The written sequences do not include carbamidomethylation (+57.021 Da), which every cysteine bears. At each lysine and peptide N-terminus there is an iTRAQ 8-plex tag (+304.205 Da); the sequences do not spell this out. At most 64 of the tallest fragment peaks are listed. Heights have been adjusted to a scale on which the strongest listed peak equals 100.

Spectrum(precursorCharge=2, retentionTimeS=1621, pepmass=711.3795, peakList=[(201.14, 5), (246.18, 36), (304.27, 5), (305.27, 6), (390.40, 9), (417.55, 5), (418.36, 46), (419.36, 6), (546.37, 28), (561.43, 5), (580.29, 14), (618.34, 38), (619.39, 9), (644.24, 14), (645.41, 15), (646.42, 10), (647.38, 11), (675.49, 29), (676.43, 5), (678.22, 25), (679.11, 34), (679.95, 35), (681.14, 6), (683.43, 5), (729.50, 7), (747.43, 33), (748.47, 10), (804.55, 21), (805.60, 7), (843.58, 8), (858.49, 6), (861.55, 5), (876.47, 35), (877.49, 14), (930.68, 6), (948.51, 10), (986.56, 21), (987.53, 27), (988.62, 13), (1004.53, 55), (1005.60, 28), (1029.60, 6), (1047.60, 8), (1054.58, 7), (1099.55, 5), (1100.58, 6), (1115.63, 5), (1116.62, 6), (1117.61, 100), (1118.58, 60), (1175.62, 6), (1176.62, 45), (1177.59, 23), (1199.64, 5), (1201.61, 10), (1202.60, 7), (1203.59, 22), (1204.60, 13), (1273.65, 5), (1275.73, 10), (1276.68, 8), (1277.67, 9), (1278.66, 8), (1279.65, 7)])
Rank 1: LQEEGSVEAR
ID confidence: 0.99
Also possible: none
Calculated mass: 1420.7465 Da
Mass error: -1.4 ppm
Matched intensity: 56%
Backbone bonds with an ion: 8 of 9
Protein match: Uncharacterized protein RGD1310931_predicted (Ccdc124, A6K9Y9)
Annotation:
- 246.18: y2
- 561.43: y5
- 618.34: y6
- 747.43: y7
- 876.47: y8
- 1004.53: y9
- 418.36: b1
- 546.37: b2
- 675.49: b3
- 804.55: b4
- 861.55: b5
- 948.51: b6
- 1047.60: b7
- 1176.62: b8
- 729.50: y7-H2O
- 858.49: y8-H2O
- 986.56: y9-H2O
- 987.53: y9-NH3
- 843.58: b5-H2O
- 930.68: b6-H2O
- 1029.60: b7-H2O
- 390.40: a1
- 647.38: a3
- 419.36: b1 isotope
- 619.39: y6 isotope
- 676.43: b3 isotope
- 748.47: y7 isotope
- 805.60: b4 isotope
- 877.49: y8 isotope
- 988.62: y9-NH3 isotope
- 1005.60: y9 isotope
- 1177.59: b8 isotope

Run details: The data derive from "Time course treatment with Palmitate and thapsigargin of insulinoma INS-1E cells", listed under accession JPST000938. The sample derives from Rattus rattus. Conditions of this sample: material: INS-1E insulinoma cells; strain: INS-1E. The peptides result from digestion with trypsin. Mass spectrometer: LTQ Orbitrap Velos. Fragmentation method: CID. Low-resolution MS/MS; allow 0.5 m/z on fragment masses.